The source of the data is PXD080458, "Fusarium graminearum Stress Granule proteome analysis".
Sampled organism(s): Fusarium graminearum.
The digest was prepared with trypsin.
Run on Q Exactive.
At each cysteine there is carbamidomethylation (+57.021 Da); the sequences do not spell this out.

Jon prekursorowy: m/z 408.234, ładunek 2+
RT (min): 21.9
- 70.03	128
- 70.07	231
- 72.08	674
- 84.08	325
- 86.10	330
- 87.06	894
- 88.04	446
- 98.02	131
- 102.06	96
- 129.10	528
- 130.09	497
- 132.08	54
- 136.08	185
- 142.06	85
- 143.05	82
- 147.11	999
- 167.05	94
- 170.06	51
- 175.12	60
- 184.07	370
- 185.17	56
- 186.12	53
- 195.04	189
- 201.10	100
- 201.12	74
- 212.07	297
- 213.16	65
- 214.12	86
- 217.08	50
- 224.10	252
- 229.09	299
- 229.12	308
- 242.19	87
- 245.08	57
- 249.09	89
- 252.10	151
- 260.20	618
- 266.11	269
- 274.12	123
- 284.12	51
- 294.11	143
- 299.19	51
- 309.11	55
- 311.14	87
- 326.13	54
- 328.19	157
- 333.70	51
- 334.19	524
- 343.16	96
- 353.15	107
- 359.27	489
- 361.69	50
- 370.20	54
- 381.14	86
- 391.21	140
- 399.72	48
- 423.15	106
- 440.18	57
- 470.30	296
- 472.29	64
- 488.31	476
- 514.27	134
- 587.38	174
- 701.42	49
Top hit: NNVEVLK
Certainty: 99%
Molecular formula: C35H62N10O12
Intensity explained: 62%
From protein: Semialdehyde dehydrogenase NAD-binding domain-containing protein (FUG_LOCUS89257, A0A2H3H9Z3)
Residues: 248-254
Order taken from the database: none
Peak annotations: 72.08 = immonium V, 84.08 = immonium K-17, 86.10 = immonium L/I, 87.06 = a1, 102.06 = immonium E, 129.10 = y1-18, 130.09 = y1-17, 147.11 = y1, 185.17 = int VL-28, 186.12 = int NV-28, 201.10 = a2, 201.12 = int VE-28, 212.07 = b2-17, 213.16 = int VL, 214.12 = int NV, 229.09 = b2, 229.12 = int VE, 242.19 = y2-18, 260.20 = y2, 311.14 = b3-17, 343.16 = int NVE, 359.27 = y3, 399.72 = p-17^2+, 440.18 = b4-17, 470.30 = y4-18, 488.31 = y4, 587.38 = y5, 701.42 = y6